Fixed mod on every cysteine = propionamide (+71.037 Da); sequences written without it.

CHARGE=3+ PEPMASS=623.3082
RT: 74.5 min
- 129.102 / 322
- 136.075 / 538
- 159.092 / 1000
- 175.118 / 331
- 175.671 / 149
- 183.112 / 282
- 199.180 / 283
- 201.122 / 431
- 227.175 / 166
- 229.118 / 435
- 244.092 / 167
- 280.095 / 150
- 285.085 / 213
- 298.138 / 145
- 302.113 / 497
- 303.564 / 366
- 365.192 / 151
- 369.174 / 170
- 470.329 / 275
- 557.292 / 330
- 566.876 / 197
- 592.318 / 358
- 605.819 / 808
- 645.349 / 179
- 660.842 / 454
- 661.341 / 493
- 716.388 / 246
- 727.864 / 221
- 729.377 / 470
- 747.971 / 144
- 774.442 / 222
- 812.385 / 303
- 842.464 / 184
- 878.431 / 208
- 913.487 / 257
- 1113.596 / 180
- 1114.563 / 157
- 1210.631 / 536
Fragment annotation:
y1+	175.118
y4+	592.318
y5+	729.377
y5++	365.192
y6+	842.464
y9++	557.292
y10+	1210.631
y10++	605.819
b2+	229.118
y11-H2O++	660.842
y11-NH3++	661.341
a2+	201.122
internal-DQ	244.092
internal-PAE	298.138
internal-DW	302.113
internal-PAEA	369.174
immonium W	159.092
Top candidate: IDWDQPAEAIHNW[+3.9949]IR
How sure: 85%
Elemental formula: C84H122N24O25
Monoisotopic mass: 1866.9013 Da
Matched intensity: 58%
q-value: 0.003
Source protein: 10-formyltetrahydrofolate dehydrogenase (ALDH1L1, E1BMG9)
Taxon: Bos taurus
Measured neutral mass: 1866.903 Da
Stretches of unproven order: I1-D2, W3-Q5, A7-A9, N12-I14

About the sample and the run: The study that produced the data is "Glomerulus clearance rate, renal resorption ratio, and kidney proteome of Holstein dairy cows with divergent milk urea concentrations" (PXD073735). The sample comes from Bos taurus. Sample conditions: strain: German Holstein; material: kidney cortex and medulla; medium: total mixed ration, 15% crude protein. Enzyme used for proteolysis: trypsin. These spectra were measured on Q Exactive HF.